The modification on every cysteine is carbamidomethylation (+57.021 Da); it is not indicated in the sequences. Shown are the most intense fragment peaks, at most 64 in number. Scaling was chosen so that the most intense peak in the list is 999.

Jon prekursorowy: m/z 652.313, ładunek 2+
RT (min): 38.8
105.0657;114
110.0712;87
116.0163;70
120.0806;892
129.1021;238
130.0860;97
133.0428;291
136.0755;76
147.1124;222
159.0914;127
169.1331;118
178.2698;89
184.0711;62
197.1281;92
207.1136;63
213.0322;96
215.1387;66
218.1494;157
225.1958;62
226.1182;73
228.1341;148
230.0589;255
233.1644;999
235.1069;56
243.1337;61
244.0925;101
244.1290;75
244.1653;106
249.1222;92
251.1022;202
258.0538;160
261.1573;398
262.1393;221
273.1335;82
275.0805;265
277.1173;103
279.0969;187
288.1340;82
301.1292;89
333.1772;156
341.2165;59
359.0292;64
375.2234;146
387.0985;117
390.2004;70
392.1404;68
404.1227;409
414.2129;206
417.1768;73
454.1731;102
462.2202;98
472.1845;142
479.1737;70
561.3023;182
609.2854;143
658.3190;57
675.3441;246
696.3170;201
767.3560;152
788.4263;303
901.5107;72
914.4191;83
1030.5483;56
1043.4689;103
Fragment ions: 147.1124 y1 +K; 218.1494 y2 +A; 333.1772 y3 +D; 462.2202 y4 +E; 609.2854 y5 +F; 696.3170 y6 +S; 767.3560 y7 +A; 914.4191 y8 +F; 1043.4689 y9 +E; 261.1573 b2 +FI; 390.2004 b3 +E; 129.1021 y1-H2O; 130.0860 y1-NH3; 233.1644 a2; 479.1737 int. SFED; 120.0806 immonium F
Candidate: FIEFASFEDAK [almost certain]
Calculated monoisotopic mass: 1302.6132 Da | Cleavages seen: 9 of 10 | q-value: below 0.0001 | From protein: Nucleolin (NCL, P19338) | Position in protein: 527-537 | Measured neutral mass: 1302.611 Da | Order not shown by the fragments: F1-I2

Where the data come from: This sample is of Homo sapiens origin. Conditions of this sample: material: conditioned medium; strain: leader subpopulation. Digestion was done with trypsin. The fragmentation method was HCD, and the measurements were made on Thermo Orbitrap Fusion Lumos Tribrid.